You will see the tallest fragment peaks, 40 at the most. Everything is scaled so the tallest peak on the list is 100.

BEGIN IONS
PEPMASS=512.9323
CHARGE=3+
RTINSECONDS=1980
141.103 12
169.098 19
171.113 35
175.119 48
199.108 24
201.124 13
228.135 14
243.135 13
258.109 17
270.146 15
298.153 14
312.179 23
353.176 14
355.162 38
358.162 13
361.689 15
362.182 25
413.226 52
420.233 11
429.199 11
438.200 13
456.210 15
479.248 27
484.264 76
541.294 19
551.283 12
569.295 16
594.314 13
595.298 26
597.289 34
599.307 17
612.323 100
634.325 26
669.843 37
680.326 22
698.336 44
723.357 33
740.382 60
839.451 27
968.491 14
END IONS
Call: TPAADLEVQQATHR
Est. probability: 99%
Competing matches: nothing close
Formula: C64H105N21O23; From protein: Ataxin-1 (ATXN1, P54253); Protein positions: 390-403; Species: Homo sapiens; Precursor neutral mass: 1535.775 Da; Residues the ladder does not order: A4-D5
Assigned peaks:
mz,ion
612.323,y5
484.264,y4
740.382,y6
413.226,y3
175.119,y1
698.336,b7
355.162,internal PAAD
669.843,y12²⁺
171.113,a2
597.289,internal PAADLE
723.357,y6-NH3
479.248,y13³⁺
839.451,y7
595.298,y5-NH3
634.325,y11²⁺
362.182,y6-NH3²⁺
199.108,b2
312.179,y2
680.326,b7-H2O
541.294,y9²⁺
169.098,internal PA
258.109,internal AAD
569.295,b6
270.146,b3
361.689,y6-H2O²⁺
456.210,b5
968.491,y8
298.153,y5-NH3²⁺
228.135,internal VQ
358.162,internal DLE
438.200,b5-H2O
243.135,internal LE
594.314,y5-H2O
551.283,b6-H2O
141.103,internal PA-CO
420.233,y7²⁺
429.199,internal ADLE

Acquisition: The analysed material came from Homo sapiens. Fragmentation mode: HCD.